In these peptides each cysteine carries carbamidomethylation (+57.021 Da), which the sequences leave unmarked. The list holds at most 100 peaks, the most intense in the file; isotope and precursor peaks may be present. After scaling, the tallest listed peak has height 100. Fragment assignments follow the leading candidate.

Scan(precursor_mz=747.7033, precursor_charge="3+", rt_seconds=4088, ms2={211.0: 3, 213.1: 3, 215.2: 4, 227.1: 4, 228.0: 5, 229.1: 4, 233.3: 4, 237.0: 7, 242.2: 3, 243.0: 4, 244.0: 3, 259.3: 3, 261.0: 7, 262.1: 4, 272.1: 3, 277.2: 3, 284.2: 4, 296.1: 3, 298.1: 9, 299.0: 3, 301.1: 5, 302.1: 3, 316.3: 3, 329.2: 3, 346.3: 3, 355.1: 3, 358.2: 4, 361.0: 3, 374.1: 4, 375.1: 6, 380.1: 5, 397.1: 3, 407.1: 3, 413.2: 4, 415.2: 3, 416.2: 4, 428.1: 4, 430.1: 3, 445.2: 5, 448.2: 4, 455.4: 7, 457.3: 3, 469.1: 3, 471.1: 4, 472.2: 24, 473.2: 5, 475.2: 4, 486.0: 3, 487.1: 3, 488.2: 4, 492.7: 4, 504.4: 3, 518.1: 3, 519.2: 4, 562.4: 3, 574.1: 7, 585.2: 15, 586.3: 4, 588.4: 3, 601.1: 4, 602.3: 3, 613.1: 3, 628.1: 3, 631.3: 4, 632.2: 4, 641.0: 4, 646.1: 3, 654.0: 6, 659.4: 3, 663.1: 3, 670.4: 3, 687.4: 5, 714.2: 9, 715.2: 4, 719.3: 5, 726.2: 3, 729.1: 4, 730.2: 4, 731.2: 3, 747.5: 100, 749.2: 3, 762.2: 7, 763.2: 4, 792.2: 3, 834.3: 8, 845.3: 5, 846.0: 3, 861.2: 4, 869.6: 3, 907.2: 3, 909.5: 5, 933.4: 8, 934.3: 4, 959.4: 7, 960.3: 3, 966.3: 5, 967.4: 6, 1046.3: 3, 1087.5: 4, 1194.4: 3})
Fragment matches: 298.1: b3; 375.1: y3; 445.2: b4; 472.2: y4; 473.2: y4 isotope; 585.2: y5; 586.3: y5 isotope; 631.3: b6; 714.2: y6; 715.2: y6 isotope; 845.3: y7; 959.4: y8; 960.3: y8 isotope; 1087.5: y9
Likeliest peptide: SPLFSVMFNMQNMEIPSLR (0.99)
Monoisotopic mass: 2240.0792 Da | Precursor error: +4.0 ppm | Explained intensity: 20% | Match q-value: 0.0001 | Taxon: Bacillus subtilis | Precursor neutral mass: 2240.088 Da | Residues the ladder does not order: S1-L3, S5-V6, M7-M10, S17-R19

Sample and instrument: Organism: Bacillus subtilis subsp. subtilis NCIB 3610 = ATCC 6051 = DSM 10. Recorded for this sample: strain: NCIB 3610; material: pellicle biofilm cells; time: 28 h. Peptides were produced with trypsin as the protease. The peptide ions were fragmented by HCD. Fragment tolerance: 0.5 m/z.